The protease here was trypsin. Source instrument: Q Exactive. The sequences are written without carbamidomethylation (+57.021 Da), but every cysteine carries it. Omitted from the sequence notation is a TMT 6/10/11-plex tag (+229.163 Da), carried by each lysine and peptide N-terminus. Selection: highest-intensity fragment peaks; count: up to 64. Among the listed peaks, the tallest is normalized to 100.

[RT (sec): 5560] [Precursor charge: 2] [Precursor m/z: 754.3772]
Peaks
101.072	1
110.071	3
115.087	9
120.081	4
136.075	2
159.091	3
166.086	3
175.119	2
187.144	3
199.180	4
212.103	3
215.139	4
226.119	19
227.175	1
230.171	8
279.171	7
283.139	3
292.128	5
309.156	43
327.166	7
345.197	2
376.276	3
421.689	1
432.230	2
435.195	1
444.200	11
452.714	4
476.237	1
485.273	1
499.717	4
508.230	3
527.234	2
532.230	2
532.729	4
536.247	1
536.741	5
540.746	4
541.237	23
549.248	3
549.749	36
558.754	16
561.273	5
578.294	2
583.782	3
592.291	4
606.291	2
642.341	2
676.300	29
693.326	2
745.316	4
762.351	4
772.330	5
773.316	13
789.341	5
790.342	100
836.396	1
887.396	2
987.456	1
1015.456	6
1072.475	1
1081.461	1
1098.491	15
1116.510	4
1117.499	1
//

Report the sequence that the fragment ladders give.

The precursor at m/z 754.3772 with charge 2+ has a neutral mass of 1506.740 Da.

b series, read from the N-terminus, beginning at a proton (1.007):
b1 345.197: +344.190 = D with the terminal +229.16
b2 432.230: +87.033 = S
b3 561.273: +129.043 = E
b4 676.300: +115.027 = D
b5 790.342: +114.042 = N
b6 887.396: +97.054 = P
b7 1015.456: +128.060 = Q
b8 1116.510: +101.054 = T
From the end of the b ladder to the whole peptide (MH+, less water): 373.23 = a gap that this step does not resolve

Result: DSEDNPQT<gap 373.23>, incomplete where a mass is shown.

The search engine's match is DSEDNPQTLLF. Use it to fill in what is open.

- LLF: calculated 373.237, observed 373.23
Whole peptide: calculated 1506.740 Da, measured 1506.740.

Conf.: near certain
Peak identities: 790.342 (b5), 309.156 (int. PQT-H2O), 676.300 (b4), 226.119 (int. PQ), 1098.491 (b8-H2O), 773.316 (b5-NH3), 230.171 (intact tag), 327.166 (int. PQT), 279.171 (y2), 1015.456 (b7), 772.330 (b5-H2O), 561.273 (b3), 1116.510 (b8), 215.139 (int. TL), 120.081 (imm F), 762.351 (a5), 199.180 (int. LL-CO), 166.086 (y1), 212.103 (int. NP), 187.144 (int. TL-CO), 345.197 (b1), 432.230 (b2), 887.396 (b6), 987.456 (a7), 227.175 (int. LL), 101.072 (imm Q)